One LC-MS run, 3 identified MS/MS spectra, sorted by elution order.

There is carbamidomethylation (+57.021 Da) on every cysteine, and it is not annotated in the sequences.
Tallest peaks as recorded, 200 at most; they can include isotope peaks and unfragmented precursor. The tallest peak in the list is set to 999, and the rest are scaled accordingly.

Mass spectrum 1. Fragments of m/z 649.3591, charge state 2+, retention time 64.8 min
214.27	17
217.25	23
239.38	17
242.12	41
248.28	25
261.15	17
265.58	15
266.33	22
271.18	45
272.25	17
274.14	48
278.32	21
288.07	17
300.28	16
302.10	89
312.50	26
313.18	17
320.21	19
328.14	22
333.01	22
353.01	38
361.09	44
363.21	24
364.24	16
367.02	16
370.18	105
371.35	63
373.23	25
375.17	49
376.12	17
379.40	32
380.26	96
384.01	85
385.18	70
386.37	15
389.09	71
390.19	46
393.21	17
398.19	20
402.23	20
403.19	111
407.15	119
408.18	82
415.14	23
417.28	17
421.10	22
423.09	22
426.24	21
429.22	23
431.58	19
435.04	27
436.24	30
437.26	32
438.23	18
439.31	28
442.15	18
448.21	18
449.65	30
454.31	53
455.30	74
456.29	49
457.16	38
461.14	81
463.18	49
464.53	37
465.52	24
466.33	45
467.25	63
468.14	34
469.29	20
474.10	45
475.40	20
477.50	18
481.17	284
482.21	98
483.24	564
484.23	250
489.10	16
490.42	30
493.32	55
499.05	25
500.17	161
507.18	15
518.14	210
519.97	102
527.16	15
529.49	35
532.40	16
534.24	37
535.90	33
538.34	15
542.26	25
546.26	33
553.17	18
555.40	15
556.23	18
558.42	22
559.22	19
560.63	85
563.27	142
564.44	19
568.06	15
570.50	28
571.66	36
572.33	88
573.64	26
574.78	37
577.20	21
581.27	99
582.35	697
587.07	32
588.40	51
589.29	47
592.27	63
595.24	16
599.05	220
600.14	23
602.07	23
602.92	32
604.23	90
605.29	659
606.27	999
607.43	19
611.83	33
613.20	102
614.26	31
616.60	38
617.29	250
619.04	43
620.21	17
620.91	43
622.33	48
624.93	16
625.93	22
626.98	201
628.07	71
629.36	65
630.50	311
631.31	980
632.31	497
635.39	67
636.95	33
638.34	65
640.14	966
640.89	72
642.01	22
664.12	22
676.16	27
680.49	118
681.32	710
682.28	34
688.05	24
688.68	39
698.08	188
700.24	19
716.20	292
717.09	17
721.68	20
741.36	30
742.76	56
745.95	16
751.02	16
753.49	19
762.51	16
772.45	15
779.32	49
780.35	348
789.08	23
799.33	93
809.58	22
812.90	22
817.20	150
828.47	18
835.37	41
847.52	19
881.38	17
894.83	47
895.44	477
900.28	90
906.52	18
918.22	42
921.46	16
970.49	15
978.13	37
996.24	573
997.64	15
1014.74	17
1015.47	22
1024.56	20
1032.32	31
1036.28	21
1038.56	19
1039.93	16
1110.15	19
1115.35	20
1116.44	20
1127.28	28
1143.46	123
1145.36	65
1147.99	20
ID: GPFTDVVTTNLK(+6.02) (high, 99%)
Interpreted peaks: [(640.14, "precursor-H2O++"), (681.32, "y6"), (582.35, "y5"), (895.44, "y8"), (780.35, "y7"), (716.20, "b7"), (481.17, "y4"), (617.29, "b6"), (518.14, "b5"), (500.17, "b5-H2O"), (817.20, "b8"), (563.27, "y10-H2O++"), (1143.46, "y10"), (403.19, "b4"), (482.21, "y4 13C"), (380.26, "y3"), (799.33, "b8-H2O"), (900.28, "b9-H2O"), (302.10, "b3"), (572.33, "y10++"), (1145.36, "b11"), (463.18, "y4-H2O"), (682.28, "y6 13C"), (1032.32, "b10"), (717.09, "b7 13C")]

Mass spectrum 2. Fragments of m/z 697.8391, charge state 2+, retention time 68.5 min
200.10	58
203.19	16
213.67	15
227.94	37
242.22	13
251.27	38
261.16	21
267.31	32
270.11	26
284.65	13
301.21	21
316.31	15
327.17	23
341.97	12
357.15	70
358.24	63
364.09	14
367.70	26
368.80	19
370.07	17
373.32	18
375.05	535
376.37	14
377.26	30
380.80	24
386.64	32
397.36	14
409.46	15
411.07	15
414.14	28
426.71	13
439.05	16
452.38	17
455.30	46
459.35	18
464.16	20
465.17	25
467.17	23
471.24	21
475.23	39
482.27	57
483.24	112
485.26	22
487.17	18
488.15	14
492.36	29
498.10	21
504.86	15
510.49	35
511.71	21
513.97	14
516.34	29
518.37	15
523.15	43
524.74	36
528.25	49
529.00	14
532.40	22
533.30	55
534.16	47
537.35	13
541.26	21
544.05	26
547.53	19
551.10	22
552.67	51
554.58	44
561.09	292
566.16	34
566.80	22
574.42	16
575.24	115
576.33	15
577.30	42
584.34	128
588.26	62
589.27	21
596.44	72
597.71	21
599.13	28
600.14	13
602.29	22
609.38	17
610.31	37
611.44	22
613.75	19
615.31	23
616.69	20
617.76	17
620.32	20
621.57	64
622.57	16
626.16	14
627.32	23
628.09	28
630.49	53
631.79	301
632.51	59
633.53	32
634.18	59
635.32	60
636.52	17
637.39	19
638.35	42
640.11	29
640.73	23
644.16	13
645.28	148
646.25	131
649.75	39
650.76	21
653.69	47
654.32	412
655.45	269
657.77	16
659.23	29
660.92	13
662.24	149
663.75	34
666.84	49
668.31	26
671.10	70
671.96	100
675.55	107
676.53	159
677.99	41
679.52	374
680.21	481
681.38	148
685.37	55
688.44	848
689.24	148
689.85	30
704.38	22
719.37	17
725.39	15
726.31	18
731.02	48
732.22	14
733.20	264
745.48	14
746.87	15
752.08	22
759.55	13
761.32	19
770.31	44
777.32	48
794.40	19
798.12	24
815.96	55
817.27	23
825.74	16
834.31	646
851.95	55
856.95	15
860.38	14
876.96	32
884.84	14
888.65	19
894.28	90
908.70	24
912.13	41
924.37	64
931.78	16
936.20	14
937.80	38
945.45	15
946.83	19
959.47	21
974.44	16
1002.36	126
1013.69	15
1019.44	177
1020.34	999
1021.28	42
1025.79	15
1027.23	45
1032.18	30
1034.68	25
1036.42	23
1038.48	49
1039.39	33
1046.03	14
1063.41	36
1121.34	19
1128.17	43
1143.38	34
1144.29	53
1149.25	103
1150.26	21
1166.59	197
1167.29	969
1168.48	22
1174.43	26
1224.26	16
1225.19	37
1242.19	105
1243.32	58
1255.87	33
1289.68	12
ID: NLFWTSYDTNK(+6.02) (high, 99%)
Interpreted peaks: [(1020.34, "y8"), (1167.29, "y9"), (688.44, "precursor-H2O++"), (834.31, "y7"), (375.05, "b3"), (631.79, "y10-H2O++"), (561.09, "b4"), (733.20, "y6"), (662.24, "b5"), (584.34, "y9++"), (1002.36, "y8-H2O"), (575.24, "y9-H2O++"), (483.24, "y4"), (894.28, "b7-H2O"), (357.15, "b3-H2O"), (200.10, "a2"), (1021.28, "y8 13C"), (227.94, "b2"), (544.05, "b4-NH3"), (817.27, "y7-NH3"), (1168.48, "y9 13C")]

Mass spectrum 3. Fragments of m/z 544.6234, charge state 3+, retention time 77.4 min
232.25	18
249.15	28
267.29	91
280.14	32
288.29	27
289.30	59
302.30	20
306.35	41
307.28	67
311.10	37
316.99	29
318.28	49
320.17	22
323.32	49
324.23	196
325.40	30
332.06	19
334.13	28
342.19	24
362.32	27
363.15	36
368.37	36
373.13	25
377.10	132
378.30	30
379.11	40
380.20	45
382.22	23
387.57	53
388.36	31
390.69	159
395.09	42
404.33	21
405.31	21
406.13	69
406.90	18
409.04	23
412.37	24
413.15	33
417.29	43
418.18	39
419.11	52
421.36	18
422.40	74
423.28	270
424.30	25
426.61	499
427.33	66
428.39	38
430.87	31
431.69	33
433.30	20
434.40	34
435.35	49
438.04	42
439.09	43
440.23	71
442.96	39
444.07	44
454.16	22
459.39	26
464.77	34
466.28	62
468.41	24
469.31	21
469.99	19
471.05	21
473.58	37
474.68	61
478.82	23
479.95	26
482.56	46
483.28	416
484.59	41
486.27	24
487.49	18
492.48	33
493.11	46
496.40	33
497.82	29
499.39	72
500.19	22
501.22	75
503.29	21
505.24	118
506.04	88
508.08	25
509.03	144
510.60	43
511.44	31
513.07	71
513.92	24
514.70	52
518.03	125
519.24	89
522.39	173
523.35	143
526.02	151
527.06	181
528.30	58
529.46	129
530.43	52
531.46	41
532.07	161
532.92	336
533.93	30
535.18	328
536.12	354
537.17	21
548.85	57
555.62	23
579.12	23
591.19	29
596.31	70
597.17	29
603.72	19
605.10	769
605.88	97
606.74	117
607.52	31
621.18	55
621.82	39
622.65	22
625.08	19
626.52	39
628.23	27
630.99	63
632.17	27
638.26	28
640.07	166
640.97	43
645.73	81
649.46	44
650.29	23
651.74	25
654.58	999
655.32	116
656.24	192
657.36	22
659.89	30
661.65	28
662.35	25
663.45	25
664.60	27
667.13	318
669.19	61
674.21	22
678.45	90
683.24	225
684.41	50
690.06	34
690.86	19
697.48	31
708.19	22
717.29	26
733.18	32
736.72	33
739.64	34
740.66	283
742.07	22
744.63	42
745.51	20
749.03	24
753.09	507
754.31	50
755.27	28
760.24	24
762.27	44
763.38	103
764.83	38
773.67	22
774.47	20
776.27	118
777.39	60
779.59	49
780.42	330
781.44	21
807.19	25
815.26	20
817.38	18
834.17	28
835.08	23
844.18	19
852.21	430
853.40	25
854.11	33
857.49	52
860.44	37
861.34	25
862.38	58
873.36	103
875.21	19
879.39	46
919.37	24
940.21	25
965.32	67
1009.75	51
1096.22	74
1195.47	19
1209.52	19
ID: DHADSNIVIMLVGNK(+6.02) (high, 99%)
Interpreted peaks: [(654.58, "y12++ or b12++"), (605.10, "b11++"), (753.09, "b7"), (426.61, "b8++"), (852.21, "b8"), (483.28, "b9++"), (536.12, "y5"), (780.42, "y7"), (667.13, "y6"), (740.66, "b14++"), (423.28, "y4"), (683.24, "b13++"), (324.23, "y3"), (640.07, "b6"), (390.69, "y7++"), (526.02, "b5"), (377.10, "b7++"), (645.73, "b12-H2O++ or y12-H2O++"), (965.32, "b9"), (879.39, "y8"), (640.97, "b6 13C"), (439.09, "b4"), (853.40, "b8 13C"), (424.30, "y4 13C"), (781.44, "y7 13C"), (537.17, "y5 13C"), (1209.52, "b11")]

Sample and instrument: Sample organism: Mus musculus. Sample conditions: strain: TtT/GF; material: cultured cells; silac mix: vehicle (light) and TGFβ (heavy); fraction: fraction 7. For digestion, trypsin was used. The measurements were made on LTQ Orbitrap. Low-resolution MS/MS; allow 0.5 m/z on fragment masses.